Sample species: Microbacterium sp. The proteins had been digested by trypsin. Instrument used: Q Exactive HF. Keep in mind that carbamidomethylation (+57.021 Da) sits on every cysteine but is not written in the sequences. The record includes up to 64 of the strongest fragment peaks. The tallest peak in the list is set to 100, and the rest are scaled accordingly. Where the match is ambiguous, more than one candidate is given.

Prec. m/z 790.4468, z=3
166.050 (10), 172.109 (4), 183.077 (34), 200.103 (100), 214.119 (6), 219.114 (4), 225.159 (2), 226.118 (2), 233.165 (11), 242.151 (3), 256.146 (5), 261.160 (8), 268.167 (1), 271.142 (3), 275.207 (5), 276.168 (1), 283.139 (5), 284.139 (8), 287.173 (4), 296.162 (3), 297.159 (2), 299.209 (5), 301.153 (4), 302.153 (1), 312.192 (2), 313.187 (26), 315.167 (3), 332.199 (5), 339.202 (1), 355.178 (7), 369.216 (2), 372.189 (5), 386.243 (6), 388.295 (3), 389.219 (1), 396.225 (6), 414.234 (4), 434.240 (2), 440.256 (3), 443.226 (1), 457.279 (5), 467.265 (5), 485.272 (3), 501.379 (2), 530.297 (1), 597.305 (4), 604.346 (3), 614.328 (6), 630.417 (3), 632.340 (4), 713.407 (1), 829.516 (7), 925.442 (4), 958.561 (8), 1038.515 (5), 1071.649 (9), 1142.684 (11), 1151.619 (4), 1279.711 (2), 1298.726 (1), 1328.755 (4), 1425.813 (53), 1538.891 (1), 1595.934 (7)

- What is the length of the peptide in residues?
  The peptide is 22 residues long.

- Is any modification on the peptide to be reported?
  The answer is no.

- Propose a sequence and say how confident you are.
  AQLFASGVGLPWALEAQELLKK
Match confidence: very high

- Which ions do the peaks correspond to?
  a2 at 172.109; b2-NH3 at 183.077; b2 at 200.103; GVG internal at 214.119; FA internal at 219.114; LF-CO internal at 233.165; QL internal at 242.151; PW-CO internal at 256.146; LF internal at 261.160; GLP internal at 268.167; y2 at 275.207; PW internal at 284.139; b3-NH3 at 296.162; SGVG internal at 301.153; b3 at 313.187; ASGV internal at 315.167; LFA internal at 332.199; PWA internal at 355.178; y3 at 388.295; QLF internal at 389.219; b4-NH3 at 443.226; y4 at 501.379; PWALE internal at 597.305; y5 at 630.417; y12++ at 713.407; y7 at 829.516; y8 at 958.561; y9 at 1071.649; y10 at 1142.684; y11 at 1328.755; y12 at 1425.813; y13 at 1538.891; y14 at 1595.934